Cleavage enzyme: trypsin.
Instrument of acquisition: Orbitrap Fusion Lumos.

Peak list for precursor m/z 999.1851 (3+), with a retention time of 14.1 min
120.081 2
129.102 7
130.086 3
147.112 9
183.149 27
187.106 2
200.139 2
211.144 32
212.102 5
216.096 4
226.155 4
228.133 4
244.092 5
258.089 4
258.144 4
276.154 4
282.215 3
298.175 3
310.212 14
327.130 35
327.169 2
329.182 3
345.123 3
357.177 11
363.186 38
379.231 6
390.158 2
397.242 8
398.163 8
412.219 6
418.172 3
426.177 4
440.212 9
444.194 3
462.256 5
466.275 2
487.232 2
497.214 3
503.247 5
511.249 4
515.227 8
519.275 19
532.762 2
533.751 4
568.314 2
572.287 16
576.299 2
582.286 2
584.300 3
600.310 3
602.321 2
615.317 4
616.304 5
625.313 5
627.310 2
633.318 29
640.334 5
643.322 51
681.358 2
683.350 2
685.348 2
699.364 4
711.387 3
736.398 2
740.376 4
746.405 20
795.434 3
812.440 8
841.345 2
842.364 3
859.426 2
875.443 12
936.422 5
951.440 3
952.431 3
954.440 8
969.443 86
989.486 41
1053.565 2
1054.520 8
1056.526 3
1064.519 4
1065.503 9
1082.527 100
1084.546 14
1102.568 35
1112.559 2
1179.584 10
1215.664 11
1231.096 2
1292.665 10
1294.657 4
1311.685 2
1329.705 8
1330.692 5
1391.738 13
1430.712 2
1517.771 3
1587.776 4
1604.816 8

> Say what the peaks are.
  147.112 y(1) +K
  276.154 y(2) +E
  363.186 y(3) +S
  462.256 y(4) +V
  519.275 y(5) +G
  633.318 y(6) +N
  746.405 y(7) +I
  875.443 y(8) +E
  989.486 y(9) +N
  1102.568 y(10) +I
  1215.664 y(11) +L
  1329.705 y(12) +N
  1517.771 y(14) +ST
  1604.816 y(15) +S
  226.155 b(2) +KP
  572.287 b(5) +C[+57.0215]SV
  643.322 b(6) +A
  740.376 b(7) +P
  969.443 b(9) +ND
  1082.527 b(10) +I
  1179.584 b(11) +P
  1292.665 b(12) +L
  1391.738 b(13) +V
  129.102 y(1)-H2O
  130.086 y(1)-NH3
  258.144 y(2)-H2O
  1311.685 y(12)-H2O
  1587.776 y(15)-NH3
  625.313 b(6)-H2O
  951.440 b(9)-H2O
  1064.519 b(10)-H2O
  1065.503 b(10)-NH3
  532.762 b(10)-H2O++
  183.149 internal IP-CO
  187.106 internal SV
  200.139 internal NL-CO
  211.144 internal IP
  212.102 internal PN
  216.096 internal TN
  228.133 internal NL
  244.092 internal NE
  258.089 internal PC[+57.0215]
  310.212 internal PLV
  327.130 internal PND
  329.182 internal TNL
  345.123 internal PC[+57.0215]S
  357.177 internal INE
  390.158 internal SSTN
  397.242 internal PLVS
  398.163 internal APND
  418.172 internal C[+57.0215]SVA
  440.212 internal PNDI
  515.227 internal PC[+57.0215]SVA

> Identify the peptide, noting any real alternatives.
KPC[+57.0215]SVAPNDIPLVSSTNLINEINGVSEK (confidence 99%)

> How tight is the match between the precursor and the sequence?
Referenced to the computed m/z of 999.1850, the error is +0.1 ppm.

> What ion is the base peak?
The ion observed at m/z 1082.527 is b(10). It represents the first 10 residues (KPCSVAPNDI), charge 1+.